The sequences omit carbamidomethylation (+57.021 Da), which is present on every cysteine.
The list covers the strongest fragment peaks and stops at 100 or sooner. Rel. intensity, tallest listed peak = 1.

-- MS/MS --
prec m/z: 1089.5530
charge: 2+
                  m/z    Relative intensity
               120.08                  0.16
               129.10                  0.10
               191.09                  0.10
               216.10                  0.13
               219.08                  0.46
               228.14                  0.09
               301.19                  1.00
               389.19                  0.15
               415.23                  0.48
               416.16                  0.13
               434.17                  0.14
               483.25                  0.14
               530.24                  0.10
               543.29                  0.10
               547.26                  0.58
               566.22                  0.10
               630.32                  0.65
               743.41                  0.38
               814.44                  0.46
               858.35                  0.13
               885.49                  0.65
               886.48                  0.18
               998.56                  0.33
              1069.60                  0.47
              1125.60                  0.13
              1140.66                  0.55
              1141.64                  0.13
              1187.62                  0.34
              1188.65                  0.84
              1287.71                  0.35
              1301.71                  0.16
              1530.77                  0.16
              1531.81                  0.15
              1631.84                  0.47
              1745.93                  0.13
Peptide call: M[Oxidation]ATNLTDQFAALAALSQNPGK
P(correct): 99%
Elemental formula: C93H152N26O32S
Error: +5.9 ppm
Share of listed intensity explained: 76%
Backbone bonds with an ion: 15 of 20
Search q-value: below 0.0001
Precursor neutral mass: 2177.091 Da
Fragment annotation: 301.19 [y3], 885.49 [y9], 630.32 [y6], 547.26 [b5], 1140.66 [y12], 415.23 [y4], 1069.60 [y11], 1631.84 [y16], 219.08 [b2], 814.44 [y8], 743.41 [y7], 1287.71 [y13], 998.56 [y10], 1530.77 [y15], 120.08 [imm F], 434.17 [b4], 483.25 [b5-CH4SO], 416.16 [b4-H2O], 216.10 [internal-TN], 543.29 [y5], 129.10 [y1-H2O], 191.09 [a2], 228.14 [internal-NL]

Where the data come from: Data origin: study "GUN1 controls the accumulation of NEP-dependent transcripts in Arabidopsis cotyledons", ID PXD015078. The origin of the sample is Arabidopsis thaliana. Recorded for this sample: strain: Col-0; genotype: wild type; material: seedlings (cotyledons); treatment: none (no lincomycin); time: 6 days after sowing; extract: soluble protein fraction. Protease: trypsin. Analysis was carried out on Q Exactive.